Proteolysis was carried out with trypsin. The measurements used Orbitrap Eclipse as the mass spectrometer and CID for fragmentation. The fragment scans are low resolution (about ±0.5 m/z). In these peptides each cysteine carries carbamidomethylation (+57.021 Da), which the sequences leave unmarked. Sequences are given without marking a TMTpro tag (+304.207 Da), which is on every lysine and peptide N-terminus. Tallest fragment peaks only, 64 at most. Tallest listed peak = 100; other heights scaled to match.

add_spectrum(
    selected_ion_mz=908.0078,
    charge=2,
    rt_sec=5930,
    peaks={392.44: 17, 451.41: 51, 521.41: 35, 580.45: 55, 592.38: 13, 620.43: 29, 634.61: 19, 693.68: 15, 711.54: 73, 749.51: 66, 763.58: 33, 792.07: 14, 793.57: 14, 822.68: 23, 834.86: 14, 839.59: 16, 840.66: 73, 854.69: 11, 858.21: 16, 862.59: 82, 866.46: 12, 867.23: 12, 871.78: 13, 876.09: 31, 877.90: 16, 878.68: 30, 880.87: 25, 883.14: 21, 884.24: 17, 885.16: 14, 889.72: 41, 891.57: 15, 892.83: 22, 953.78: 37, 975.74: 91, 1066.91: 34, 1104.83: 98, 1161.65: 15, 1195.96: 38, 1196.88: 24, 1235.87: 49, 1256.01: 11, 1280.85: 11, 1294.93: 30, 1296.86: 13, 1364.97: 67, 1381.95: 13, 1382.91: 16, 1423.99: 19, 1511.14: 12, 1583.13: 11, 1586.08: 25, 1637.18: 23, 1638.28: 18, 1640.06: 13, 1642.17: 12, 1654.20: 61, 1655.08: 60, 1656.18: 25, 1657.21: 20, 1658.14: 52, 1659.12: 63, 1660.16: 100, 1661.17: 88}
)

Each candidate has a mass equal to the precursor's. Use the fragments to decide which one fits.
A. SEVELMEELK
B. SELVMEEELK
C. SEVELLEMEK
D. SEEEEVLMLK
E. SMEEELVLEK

Choose C, SEVELLEMEK.

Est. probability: 0.99
Ion assignments: 392.44 = b1; 451.41 = y1; 521.41 = b2; 580.45 = y2; 592.38 = a3; 620.43 = b3; 693.68 = y3-H2O; 711.54 = y3; 749.51 = b4; 822.68 = y4-H2O; 840.66 = y4; 862.59 = b5; 953.78 = y5; 975.74 = b6; 1066.91 = y6; 1104.83 = b7; 1195.96 = y7; 1196.88 = y7 M+1; 1235.87 = b8; 1294.93 = y8; 1364.97 = b9; 1423.99 = y9